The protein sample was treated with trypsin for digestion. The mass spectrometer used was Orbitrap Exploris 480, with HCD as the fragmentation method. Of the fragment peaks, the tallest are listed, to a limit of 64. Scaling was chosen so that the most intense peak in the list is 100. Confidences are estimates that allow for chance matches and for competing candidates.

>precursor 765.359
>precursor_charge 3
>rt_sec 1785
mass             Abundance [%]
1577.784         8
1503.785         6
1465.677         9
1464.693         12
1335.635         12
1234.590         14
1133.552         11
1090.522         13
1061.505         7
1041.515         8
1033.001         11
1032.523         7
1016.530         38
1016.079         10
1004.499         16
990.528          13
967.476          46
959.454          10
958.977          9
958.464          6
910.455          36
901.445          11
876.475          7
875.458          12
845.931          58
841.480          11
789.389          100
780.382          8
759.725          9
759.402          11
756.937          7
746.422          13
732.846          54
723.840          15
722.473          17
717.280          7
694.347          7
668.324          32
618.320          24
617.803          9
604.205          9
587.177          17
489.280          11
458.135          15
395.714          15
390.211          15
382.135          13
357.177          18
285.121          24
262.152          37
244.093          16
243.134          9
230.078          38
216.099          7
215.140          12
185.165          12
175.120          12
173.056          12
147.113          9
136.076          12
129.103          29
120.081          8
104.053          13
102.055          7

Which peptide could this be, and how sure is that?
N[Deamidated]GGMNEIIETTEEEKEVSQR
Reliability: 90%

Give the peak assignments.
| m/z | ion |
|---|---|
| 102.055 | imm. E |
| 104.053 | imm. M |
| 173.056 | b2 |
| 175.120 | y1 |
| 215.140 | int(EI-CO) |
| 216.099 | int(SQ) |
| 230.078 | b3 |
| 243.134 | int(EI) |
| 244.093 | int(NE) |
| 357.177 | int(NEI) |
| 390.211 | y3 |
| 458.135 | b5-NH3 |
| 489.280 | y4 |
| 587.177 | b6-NH3 |
| 604.205 | b6 |
| 617.803 | y10++ |
| 618.320 | y5 |
| 668.324 | y11++ |
| 717.280 | b7 |
| 723.840 | y12-H2O++ |
| 732.846 | y12++ |
| 746.422 | y6 |
| 780.382 | y13-H2O++ |
| 789.389 | y13++ |
| 845.931 | y14++ |
| 875.458 | y7 |
| 901.445 | y15-H2O++ |
| 910.455 | y15++ |
| 958.464 | y16-H2O++ |
| 958.977 | y16-NH3++ |
| 967.476 | y16++ |
| 1004.499 | y8 |
| 1033.001 | y17++ |
| 1061.505 | y18++ |
| 1133.552 | y9 |
| 1234.590 | y10 |
| 1335.635 | y11 |
| 1464.693 | y12 |
| 1577.784 | y13 |

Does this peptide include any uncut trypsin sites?
missed=1; after K15.

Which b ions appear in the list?
b2, b3, b6 and b7.

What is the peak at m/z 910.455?
m/z: 910.455 | Ion: y15++ | Description: the last 15 residues (EIIETTEEEKEVSQR), charge 2+

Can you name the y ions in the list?
y1, y3, y4, y5, y6, y7, y8, y9, y10, y11, y12, y13, y14, y15, y16, y17 and y18.